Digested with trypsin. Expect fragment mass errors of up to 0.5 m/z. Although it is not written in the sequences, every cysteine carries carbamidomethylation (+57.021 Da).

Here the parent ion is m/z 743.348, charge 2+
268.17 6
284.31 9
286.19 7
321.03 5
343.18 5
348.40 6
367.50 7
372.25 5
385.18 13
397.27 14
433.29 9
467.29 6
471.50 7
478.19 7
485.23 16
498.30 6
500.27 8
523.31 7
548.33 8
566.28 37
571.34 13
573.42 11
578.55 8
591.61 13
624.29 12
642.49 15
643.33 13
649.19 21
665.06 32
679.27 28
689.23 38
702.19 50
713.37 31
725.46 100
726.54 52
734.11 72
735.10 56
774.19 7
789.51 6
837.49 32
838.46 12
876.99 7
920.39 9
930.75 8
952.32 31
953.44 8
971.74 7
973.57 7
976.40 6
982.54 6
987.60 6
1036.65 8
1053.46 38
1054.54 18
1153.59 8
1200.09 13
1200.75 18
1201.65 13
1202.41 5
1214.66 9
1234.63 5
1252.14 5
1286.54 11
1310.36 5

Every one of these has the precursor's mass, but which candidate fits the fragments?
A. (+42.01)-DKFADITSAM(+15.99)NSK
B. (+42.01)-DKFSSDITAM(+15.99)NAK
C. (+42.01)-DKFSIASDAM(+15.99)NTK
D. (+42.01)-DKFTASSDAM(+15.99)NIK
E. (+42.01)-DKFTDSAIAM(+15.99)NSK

(+42.01)-DKFTDSAIAM(+15.99)NSK, listed as E.

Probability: 85%
Explained peaks:
734.11: p-H2O(2+)
1053.46: y10
566.28: y5
665.06: y12(2+)
837.49: y8
952.32: y9
679.27: y6
649.19: b5
1200.75: y11
1054.54: y10 iso1
1201.65: y11 iso1
838.46: y8 iso1
433.29: b3
920.39: b8
953.44: y9 iso1
548.33: y5-H2O
478.19: y4-NH3
973.57: b9-H2O
286.19: b2
268.17: b2-H2O
1234.63: b11-H2O